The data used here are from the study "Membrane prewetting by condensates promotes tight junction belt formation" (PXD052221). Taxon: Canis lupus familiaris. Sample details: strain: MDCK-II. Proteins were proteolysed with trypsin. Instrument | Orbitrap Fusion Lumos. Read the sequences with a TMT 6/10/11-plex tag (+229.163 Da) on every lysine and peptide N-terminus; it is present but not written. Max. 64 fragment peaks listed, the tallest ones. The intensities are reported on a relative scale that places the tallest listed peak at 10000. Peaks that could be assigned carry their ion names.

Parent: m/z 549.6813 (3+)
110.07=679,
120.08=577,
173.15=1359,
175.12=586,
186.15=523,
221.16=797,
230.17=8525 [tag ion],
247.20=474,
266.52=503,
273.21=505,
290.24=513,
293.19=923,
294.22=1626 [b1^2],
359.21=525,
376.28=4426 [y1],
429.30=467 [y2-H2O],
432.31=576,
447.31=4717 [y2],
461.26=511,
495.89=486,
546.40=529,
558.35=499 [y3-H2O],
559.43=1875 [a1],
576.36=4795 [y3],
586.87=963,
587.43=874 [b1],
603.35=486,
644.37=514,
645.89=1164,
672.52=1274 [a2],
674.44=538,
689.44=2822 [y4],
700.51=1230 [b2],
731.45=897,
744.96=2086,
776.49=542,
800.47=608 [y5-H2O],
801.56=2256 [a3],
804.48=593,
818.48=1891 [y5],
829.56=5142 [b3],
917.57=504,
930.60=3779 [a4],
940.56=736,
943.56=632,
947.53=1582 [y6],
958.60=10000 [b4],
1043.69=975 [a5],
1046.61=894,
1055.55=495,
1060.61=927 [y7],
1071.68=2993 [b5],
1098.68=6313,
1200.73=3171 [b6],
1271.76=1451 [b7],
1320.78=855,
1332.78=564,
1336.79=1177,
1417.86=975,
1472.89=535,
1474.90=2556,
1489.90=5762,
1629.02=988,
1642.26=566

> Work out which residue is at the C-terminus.
Lysine (K)

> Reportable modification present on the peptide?
No, there is none to report.

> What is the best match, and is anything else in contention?
KLEEIEAK
Confidence in the match: firm